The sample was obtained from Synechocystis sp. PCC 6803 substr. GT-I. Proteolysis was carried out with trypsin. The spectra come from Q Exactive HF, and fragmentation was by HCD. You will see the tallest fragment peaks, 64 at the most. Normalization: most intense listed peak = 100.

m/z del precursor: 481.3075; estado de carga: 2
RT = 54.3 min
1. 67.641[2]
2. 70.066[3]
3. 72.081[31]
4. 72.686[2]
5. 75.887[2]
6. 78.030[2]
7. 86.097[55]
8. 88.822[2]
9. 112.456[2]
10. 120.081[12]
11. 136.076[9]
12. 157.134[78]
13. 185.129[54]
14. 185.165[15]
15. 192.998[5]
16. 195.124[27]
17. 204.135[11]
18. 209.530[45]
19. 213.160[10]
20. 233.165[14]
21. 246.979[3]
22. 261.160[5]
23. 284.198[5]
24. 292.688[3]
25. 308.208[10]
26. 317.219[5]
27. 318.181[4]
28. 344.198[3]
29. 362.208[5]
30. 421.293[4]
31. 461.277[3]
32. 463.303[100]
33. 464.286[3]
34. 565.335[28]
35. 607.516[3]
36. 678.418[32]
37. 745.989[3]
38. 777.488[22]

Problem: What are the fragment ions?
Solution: 204.135: y2 +GK; 317.219: y3 +L; 464.286: y4 +F; 565.335: y5 +T; 678.418: y6 +L; 777.488: y7 +V; 185.129: b2 +AL; 284.198: b3 +V; 157.134: a2; 185.165: int. LV-CO; 213.160: int. LV; 233.165: int. FL-CO; 261.160: int. FL; 318.181: int. FLG; 344.198: int. LTF-H2O; 362.208: int. LTF; 461.277: int. VLTF; 72.081: imm V; 86.097: imm L/I; 120.081: imm F

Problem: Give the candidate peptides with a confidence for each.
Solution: ALVLTFLGK, high

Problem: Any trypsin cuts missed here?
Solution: There are none.

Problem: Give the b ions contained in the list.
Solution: b2 and b3.

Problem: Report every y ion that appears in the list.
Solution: y2, y3, y4, y5, y6 and y7.